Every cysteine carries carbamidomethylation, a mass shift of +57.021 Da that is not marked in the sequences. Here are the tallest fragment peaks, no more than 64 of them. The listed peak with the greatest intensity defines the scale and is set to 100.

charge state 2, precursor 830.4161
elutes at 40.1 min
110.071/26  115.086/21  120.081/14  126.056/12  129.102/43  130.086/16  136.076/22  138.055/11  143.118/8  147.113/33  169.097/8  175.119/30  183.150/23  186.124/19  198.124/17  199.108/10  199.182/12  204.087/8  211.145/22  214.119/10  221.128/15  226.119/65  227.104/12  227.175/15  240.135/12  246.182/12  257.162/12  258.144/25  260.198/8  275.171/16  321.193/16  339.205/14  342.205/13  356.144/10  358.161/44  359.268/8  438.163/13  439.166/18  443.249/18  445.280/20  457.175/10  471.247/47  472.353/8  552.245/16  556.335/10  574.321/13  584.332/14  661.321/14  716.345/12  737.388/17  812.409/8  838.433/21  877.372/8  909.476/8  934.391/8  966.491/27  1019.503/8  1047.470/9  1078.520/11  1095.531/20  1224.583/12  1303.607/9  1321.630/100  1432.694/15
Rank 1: LPQPEEGATYEGIQK
Confidence in the match: more likely than not, 70%
Other candidates: IPQPEEGATYEGIQK [less likely, 30%]
The I/L forms fit the peaks equally well.
Observed mass: 1658.818 Da
Assignments (best match): 1321.63: y12; 226.12: internal PQ; 129.10: y1-H2O; 147.11: y1; 966.49: y9; 258.14: y2-NH3; 183.15: a2; 211.15: b2; 136.08: imm Y; 838.43: y7; 1095.53: y10; 445.28: y4; 198.12: internal PQ-CO; 737.39: y6; 130.09: y1-NH3; 321.19: b3-H2O; 275.17: y2; 661.32: y12^2; 339.21: b3; 574.32: y5; 716.35: y13-H2O^2; 227.10: internal PE; 1224.58: y11; 257.16: y2-H2O; 1078.52: y10-NH3; 199.11: internal PE-CO; 356.14: internal PEE; 1303.61: y12-H2O; 909.48: y8

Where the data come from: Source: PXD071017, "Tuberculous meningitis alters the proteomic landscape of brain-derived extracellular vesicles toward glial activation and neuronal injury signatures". The sample material stems from Oryctolagus cuniculus. Sample conditions: material: brain-derived extracellular vesicles. Proteins were proteolysed with trypsin. MS/MS acquired on Orbitrap Exploris 240.